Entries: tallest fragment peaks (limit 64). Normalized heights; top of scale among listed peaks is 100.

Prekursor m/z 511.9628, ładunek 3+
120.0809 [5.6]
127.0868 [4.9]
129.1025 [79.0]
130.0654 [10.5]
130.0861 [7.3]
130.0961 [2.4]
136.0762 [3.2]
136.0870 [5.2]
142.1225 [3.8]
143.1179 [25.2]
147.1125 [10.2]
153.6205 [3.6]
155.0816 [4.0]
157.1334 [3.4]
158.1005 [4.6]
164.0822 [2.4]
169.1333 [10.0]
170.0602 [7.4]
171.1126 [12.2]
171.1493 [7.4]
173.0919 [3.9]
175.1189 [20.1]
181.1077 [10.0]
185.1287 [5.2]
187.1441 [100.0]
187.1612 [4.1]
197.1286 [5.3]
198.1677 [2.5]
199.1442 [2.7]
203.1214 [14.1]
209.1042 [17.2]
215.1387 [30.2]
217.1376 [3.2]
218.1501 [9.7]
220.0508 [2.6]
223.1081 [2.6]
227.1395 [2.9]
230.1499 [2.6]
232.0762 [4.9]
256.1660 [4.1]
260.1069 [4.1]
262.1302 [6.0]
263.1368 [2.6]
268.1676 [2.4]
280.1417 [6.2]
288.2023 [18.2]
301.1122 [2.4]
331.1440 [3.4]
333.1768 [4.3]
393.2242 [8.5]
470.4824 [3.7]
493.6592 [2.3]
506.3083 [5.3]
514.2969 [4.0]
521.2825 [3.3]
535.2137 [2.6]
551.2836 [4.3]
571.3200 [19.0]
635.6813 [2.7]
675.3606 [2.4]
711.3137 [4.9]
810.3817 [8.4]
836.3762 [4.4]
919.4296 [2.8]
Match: HAAILLDTKGPEIR
Confidence: high, 95%
Modifications: none
Chemical formula: C68H116N20O20
Mass error: -0.6 ppm
Bond coverage: 8 of 13
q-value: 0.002
Observed mass: 1532.867 Da
Order taken from the database: H1-A2, L6-K9, P11-E12
Matched peaks: {"175.1189": "y(1)", "181.1077": "a(2)", "209.1042": "b(2)", "262.1302": "b(3)-H2O", "280.1417": "b(3)", "288.2023": "y(2)", "393.2242": "b(4)", "506.3083": "b(5)", "514.2969": "y(4)", "571.3200": "y(5)"}

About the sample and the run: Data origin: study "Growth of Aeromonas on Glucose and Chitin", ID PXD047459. The study covers Aeromonas bestiarum and Aeromonas rivuli. Recorded for this sample: strain: DSM 13956; material: culture supernatant (secretome); medium: M9 minimal medium with amorphous chitin 0.5 g/L. The proteins underwent trypsin digestion. Fragmentation: HCD; instrument: Q Exactive HF.